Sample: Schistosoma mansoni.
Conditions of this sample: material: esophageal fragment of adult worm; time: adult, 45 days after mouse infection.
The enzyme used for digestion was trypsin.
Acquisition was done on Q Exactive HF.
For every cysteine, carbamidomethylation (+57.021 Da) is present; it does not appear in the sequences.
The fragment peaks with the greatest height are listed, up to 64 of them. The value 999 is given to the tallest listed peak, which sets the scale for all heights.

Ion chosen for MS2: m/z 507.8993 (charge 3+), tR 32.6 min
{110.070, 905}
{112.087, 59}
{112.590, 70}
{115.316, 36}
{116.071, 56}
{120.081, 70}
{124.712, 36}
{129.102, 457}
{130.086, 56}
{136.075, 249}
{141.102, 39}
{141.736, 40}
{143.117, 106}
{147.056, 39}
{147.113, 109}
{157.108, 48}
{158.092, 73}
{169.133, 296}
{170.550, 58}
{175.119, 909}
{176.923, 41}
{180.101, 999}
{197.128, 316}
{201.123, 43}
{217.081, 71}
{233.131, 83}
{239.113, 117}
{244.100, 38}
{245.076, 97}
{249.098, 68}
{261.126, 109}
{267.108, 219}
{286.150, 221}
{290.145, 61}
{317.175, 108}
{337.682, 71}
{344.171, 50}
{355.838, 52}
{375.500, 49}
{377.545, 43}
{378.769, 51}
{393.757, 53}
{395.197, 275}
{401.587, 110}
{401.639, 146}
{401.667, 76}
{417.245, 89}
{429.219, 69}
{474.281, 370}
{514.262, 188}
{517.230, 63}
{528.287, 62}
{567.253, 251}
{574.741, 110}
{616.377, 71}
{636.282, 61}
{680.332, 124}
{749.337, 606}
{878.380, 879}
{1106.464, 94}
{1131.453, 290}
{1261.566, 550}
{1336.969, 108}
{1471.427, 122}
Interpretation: IM(ox)IDEDDEVRDR
Assignment confidence: very strong, 99%
Also possible: none
Calculated monoisotopic mass: 1520.6777 Da
Bonds covered: 7 of 11
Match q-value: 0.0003
From protein: Coatomer subunit gamma (G4V6J3)
Protein positions: 522-533
Taxon: Schistosoma mansoni
Neutral mass: 1520.676 Da
Residues the ladder does not order: I1-M2, E5-D6, E8-R10
Matched peaks:
- y_1, 175.12
- y_10, 1261.57
- b_2-CH4SO, 197.13
- y_9-NH3, 1131.45
- y_6^2+, 395.20
- y_9^2+, 574.74
- b_2, 261.13
- a_2, 233.13
- y_1-NH3, 158.09
- y_5^2+, 337.68
- y_3-NH3, 429.22
- y_8^2+, 517.23
- y_4-NH3, 528.29
- y_2, 290.15
- Imm-R-NH3, 112.09
- y_1-H2O, 157.11